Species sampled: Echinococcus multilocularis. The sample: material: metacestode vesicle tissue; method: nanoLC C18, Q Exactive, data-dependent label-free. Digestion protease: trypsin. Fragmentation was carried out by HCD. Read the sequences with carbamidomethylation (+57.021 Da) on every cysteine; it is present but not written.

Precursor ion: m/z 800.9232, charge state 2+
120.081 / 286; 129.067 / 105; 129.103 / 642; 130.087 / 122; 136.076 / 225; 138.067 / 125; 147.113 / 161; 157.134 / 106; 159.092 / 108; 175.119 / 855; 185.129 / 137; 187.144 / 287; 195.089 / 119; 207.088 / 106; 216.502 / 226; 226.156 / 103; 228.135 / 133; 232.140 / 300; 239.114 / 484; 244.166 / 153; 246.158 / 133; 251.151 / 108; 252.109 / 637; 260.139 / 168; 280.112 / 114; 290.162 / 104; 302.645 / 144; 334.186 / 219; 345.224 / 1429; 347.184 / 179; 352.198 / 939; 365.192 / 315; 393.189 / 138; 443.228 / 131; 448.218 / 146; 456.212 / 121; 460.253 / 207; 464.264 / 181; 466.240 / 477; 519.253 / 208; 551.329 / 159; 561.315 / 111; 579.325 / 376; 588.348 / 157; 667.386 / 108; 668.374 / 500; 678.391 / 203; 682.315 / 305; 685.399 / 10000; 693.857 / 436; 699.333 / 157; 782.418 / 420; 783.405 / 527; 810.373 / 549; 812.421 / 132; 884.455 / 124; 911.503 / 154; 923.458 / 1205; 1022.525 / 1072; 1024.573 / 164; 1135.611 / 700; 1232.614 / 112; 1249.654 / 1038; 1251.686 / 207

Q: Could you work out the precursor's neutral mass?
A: From (m/z − 1.00728) × 2 we get 1599.832 Da.

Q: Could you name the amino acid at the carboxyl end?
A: Residue: arginine (R).

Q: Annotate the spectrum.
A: 136.076: imm. Y, 175.119: y1, 187.144: a2, 232.140: y2, 334.186: b3-H2O, 352.198: b3, 365.192: LHN internal, 448.218: y4, 464.264: HNLV internal, 466.240: b4, 519.253: y5, 551.329: a5, 561.315: b5-H2O, 579.325: b5, 678.391: b6, 682.315: y6, 693.857: y12++, 810.373: y7, 923.458: y8, 1022.525: y9, 1135.611: y10, 1249.654: y11

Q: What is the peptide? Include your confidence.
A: TLHNLVIQYASEGR, confident, 99%

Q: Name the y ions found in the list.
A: y1, y2, y4, y5, y6, y7, y8, y9, y10, y11 and y12.

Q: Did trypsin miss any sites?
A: None.